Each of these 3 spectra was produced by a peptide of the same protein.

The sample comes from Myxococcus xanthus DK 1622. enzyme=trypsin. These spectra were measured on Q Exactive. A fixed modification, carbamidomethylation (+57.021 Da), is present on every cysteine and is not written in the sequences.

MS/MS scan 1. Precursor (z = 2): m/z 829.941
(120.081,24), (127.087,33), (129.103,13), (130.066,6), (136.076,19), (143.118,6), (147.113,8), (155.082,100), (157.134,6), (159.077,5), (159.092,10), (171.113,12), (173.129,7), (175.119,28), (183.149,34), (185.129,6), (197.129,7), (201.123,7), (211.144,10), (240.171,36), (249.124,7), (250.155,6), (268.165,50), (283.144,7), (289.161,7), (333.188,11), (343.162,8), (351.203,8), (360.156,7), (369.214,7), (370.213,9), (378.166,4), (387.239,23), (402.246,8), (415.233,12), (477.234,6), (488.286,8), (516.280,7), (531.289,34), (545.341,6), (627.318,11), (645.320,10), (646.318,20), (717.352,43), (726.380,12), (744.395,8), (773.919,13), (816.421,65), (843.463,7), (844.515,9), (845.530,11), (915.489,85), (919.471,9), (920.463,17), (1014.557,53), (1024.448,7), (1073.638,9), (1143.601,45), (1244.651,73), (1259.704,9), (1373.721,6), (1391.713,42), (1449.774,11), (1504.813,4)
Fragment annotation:
120.081 immonium F
127.087 a2
143.118 internal VA-CO
155.082 b2
171.113 internal VA
175.119 y1
183.149 internal PI-CO
211.144 internal PI
240.171 a3
249.124 internal FT
250.155 b3-H2O
268.165 b3
289.161 y2
360.156 internal FTE-H2O
378.166 internal FTE
387.239 a4
402.246 y3
415.233 b4
477.234 internal FTEV
488.286 a5
516.280 b5
531.289 y4
627.318 b6-H2O
645.320 b6
646.318 y5
717.352 y6
726.380 b7-H2O
744.395 b7
816.421 y7
843.463 b8
915.489 y8
1014.557 y9
1143.601 y10
1244.651 y11
1391.713 y12
1504.813 y13
Peptide call: GPIFTEVVVADEINR
Estimated probability: 0.99

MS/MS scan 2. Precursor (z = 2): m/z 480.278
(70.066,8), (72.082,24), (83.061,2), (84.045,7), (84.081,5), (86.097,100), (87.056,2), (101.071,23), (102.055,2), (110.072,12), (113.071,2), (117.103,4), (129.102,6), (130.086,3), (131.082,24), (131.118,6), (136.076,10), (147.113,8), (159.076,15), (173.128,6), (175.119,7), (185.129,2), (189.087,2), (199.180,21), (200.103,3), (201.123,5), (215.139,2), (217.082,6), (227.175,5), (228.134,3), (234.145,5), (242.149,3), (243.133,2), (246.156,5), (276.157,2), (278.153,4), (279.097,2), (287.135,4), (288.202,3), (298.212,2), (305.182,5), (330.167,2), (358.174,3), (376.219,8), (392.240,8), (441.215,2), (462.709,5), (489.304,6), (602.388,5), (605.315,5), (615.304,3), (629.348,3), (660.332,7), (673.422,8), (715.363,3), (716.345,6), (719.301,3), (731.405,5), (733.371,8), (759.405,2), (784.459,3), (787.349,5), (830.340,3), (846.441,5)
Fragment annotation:
84.045 immonium Q-NH3
84.081 immonium K-NH3
86.097 immonium L/I
101.071 immonium Q
129.102 y1-H2O
130.086 y1-NH3
131.082 a2
147.113 y1
159.076 b2
185.129 internal AL
199.180 internal LL-CO
200.103 internal AQ
227.175 internal LL
234.145 y2
287.135 b3
298.212 internal ALL
305.182 y3
358.174 b4
376.219 y4
392.240 y8-H2O++
489.304 y5
602.388 y6
673.422 y7
784.459 y8-NH3
Peptide call: SAQALLAASK
Estimated probability: 0.99

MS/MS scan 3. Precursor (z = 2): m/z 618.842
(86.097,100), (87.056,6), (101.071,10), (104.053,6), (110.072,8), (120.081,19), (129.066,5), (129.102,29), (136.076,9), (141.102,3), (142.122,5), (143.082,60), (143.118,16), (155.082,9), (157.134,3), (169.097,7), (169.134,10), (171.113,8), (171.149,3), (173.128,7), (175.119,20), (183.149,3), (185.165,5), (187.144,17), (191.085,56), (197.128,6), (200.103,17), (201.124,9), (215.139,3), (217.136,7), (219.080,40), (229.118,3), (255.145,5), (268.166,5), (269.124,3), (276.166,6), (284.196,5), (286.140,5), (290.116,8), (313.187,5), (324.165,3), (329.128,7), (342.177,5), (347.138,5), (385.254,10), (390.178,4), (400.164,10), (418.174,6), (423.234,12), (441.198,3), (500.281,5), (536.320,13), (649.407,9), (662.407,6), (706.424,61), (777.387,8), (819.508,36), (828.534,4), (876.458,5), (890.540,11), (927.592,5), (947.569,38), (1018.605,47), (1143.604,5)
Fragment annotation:
86.097 immonium L/I
101.071 internal AG-CO
104.053 immonium M
120.081 immonium F
129.066 internal AG
143.118 internal LG-CO
171.113 internal LG
175.119 y1
191.085 a2
200.103 internal AGA
219.080 b2
276.166 y2
284.196 internal LGL
290.116 b3
313.187 internal AGAL
329.128 b4-H2O
347.138 b4
390.178 a5
400.164 b5-H2O
418.174 b5
423.234 y3
536.320 y4
649.407 y5
706.424 y6
819.508 y7
890.540 y8
947.569 y9
1018.605 y10
Peptide call: SMAGALGLLFTR
Estimated probability: 0.99

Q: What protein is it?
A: ATPase, AAA family (MXAN_4678, Q1D3C9).

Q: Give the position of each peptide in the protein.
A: SMAGALGLLFTR (54-65), GPIFTEVVVADEINR (95-109), SAQALLAASK (246-255).

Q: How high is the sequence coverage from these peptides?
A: Sequence coverage: 37/311 residues, 12%.